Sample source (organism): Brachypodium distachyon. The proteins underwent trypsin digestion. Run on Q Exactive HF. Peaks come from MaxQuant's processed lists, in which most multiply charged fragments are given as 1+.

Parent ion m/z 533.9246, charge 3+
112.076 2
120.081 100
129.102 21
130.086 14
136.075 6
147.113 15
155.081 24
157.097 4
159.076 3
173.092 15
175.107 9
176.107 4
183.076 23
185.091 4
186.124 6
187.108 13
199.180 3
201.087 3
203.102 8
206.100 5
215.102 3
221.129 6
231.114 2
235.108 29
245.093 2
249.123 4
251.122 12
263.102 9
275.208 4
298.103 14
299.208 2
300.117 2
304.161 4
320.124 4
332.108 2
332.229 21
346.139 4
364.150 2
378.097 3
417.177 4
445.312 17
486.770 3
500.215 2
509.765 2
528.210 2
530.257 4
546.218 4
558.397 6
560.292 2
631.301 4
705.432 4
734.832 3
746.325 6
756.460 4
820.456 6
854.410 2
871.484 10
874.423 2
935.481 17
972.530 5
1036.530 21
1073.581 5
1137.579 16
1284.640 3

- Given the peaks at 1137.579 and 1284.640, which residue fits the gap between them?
  A difference of 147.061 is observed; it matches phenylalanine (F), residue mass 147.068.

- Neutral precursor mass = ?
  A neutral mass of 1598.752 Da follows from (m/z − 1.00728) × 3.

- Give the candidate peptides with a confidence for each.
  EADFTTDDM(+15.99)ILGKK
Confidence: 0.99

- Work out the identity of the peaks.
  120.081 (immonium F), 129.102 (y(1)-H2O), 130.086 (y(1)-NH3), 147.113 (y(1)), 173.092 (a(2)), 175.107 (int TT-CO), 183.076 (b(2)-H2O), 185.091 (int TT-H2O), 186.124 (int GK), 201.087 (b(2)), 203.102 (int TT), 221.129 (int FT-CO), 231.114 (int FT-H2O), 235.108 (int DF-CO), 249.123 (int FT), 263.102 (int DF), 275.208 (y(2)), 298.103 (b(3)-H2O), 299.208 (int LGK), 332.108 (int TDD), 332.229 (y(3)), 346.139 (int DFT-H2O), 364.150 (int DFT), 378.097 (int DDM(+15.99)), 445.312 (y(4)), 509.765 (y(9)-H2O++), 546.218 (b(5)-H2O), 558.397 (y(5)), 560.292 (y(10)-H2O++), 705.432 (y(6)), 756.460 (y(7)-CH4SO), 820.456 (y(7)), 871.484 (y(8)-CH4SO), 935.481 (y(8)), 972.530 (y(9)-CH4SO), 1036.530 (y(9)), 1073.581 (y(10)-CH4SO), 1137.579 (y(10)), 1284.640 (y(11))